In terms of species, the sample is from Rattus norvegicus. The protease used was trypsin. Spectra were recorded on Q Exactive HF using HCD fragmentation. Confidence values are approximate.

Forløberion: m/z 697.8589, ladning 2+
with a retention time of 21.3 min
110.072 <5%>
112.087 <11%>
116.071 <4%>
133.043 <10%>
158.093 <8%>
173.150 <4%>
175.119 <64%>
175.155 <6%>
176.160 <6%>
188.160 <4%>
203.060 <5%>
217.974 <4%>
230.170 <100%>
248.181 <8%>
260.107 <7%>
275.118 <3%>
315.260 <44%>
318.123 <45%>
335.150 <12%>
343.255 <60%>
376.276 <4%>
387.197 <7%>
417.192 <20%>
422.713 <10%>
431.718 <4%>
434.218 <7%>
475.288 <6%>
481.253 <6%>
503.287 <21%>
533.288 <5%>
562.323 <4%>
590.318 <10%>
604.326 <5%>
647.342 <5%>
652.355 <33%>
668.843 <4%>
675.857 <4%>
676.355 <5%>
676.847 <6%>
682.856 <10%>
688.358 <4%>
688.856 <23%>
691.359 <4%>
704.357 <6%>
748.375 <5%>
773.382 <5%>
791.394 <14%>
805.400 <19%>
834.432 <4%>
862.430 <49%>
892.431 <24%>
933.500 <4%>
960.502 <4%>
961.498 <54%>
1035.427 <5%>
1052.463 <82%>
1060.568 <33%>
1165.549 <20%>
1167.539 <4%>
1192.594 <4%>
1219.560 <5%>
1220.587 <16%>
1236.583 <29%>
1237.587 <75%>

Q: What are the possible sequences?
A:
1) [TMT6plex]-IC[Carbamidomethyl]SGGSAVVC[Carbamidomethyl]R - 0.99

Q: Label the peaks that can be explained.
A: imm. R-NH3 (112.09), imm. C(cam) (133.04), y1-NH3 (158.09), y1 (175.12), cleaved tag (230.17), int(VC[Carbamidomethyl]) (260.11), a1 (315.26), y2-NH3 (318.12), y2 (335.15), b1 (343.26), y3-NH3 (417.19), y3 (434.22), a2 (475.29), b2 (503.29), y4 (533.29), a3 (562.32), b3 (590.32), y5 (604.33), b4 (647.34), parent-H2O^2+ (688.86), y6 (691.36), b5 (704.36), y7 (748.38), b6-H2O (773.38), b6 (791.39), y8 (805.40), a7 (834.43), b7 (862.43), y9 (892.43), a8 (933.50), b8 (961.50), y10-NH3 (1035.43), y10 (1052.46), b9 (1060.57), b10 (1220.59)

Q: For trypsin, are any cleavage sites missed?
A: Zero.